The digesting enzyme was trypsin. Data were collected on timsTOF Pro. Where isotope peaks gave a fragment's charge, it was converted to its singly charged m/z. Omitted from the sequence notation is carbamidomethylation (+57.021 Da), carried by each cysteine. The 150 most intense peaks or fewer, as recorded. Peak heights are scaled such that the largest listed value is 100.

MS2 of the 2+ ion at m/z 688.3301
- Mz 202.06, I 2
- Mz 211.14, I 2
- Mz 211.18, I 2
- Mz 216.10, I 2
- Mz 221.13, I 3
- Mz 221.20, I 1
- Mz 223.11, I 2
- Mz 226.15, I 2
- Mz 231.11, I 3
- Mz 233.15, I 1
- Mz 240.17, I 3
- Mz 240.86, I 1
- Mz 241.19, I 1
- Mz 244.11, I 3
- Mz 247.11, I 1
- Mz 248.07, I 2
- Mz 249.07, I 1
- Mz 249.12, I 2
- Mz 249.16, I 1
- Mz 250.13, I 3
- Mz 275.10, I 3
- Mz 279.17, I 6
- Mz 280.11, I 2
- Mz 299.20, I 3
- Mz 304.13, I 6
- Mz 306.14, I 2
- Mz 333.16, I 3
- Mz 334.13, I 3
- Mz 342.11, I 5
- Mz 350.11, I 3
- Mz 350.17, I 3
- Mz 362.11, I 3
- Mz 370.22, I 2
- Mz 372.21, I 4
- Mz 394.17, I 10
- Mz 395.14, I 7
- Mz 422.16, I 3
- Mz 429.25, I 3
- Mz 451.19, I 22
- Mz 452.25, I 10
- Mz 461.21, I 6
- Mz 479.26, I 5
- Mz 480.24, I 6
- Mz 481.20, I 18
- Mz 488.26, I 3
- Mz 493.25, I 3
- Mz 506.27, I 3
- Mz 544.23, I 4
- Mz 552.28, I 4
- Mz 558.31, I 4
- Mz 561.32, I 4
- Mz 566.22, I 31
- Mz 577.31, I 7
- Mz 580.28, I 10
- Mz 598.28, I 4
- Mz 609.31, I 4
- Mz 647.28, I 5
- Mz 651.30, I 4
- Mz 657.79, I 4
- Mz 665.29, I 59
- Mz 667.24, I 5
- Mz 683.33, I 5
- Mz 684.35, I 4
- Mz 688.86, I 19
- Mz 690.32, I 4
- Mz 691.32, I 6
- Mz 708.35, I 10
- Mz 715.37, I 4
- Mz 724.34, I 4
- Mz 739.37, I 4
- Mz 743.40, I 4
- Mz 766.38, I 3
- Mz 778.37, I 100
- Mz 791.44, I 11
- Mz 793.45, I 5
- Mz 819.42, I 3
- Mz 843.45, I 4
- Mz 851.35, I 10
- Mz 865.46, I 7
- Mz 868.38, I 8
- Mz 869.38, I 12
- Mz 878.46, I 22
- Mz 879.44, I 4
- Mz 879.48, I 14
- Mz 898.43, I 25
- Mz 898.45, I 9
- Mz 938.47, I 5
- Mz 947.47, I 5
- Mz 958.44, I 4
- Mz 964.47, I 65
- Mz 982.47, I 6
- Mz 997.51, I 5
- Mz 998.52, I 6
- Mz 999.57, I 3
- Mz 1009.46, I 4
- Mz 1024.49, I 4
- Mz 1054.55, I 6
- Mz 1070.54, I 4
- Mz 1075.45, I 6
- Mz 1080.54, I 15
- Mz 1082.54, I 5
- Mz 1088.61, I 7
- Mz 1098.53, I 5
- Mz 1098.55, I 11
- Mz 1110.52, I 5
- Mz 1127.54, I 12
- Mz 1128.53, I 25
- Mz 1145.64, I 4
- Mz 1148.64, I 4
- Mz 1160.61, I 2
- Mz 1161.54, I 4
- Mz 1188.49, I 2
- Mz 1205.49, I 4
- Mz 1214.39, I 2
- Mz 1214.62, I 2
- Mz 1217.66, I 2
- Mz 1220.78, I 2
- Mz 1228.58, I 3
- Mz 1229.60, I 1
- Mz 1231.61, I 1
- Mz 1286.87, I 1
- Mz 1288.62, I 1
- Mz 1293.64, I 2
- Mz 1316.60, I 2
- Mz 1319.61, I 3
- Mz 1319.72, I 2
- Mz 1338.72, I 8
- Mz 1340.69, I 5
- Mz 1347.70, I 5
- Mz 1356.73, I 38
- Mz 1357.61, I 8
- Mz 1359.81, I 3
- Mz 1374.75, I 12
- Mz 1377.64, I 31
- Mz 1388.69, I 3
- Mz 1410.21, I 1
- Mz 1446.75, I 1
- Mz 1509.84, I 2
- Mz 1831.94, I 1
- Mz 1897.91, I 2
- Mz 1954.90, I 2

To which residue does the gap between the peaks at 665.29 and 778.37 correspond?
Gap: 113.08 | Match: leucine or isoleucine (L/I) | Residue mass: 113.08

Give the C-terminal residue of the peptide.
Lysine, written K.

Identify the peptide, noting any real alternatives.
FTYSVLVDGCSK, firm

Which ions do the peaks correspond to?
mz,ion
221.13,a(2)
231.11,b(2)-H2O
249.12,b(2)
350.17,int. YSV
394.17,y(3)
451.19,y(4)
481.20,b(4)-H2O
566.22,y(5)
580.28,b(5)-H2O
598.28,b(5)
647.28,y(6)-H2O
665.29,y(6)
778.37,y(7)
964.47,y(9)
982.47,b(9)
1110.52,y(10)-NH3
1127.54,y(10)
1228.58,y(11)

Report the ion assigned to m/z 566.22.
The peak at m/z 566.22 belongs to y(5), i.e. the last 5 residues (DGCSK), charge 1+.

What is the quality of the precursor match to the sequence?
Calculated m/z: 688.3318; error: -2.4 ppm.

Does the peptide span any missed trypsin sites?
Count: 0.

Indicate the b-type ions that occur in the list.
b2, b5 and b9.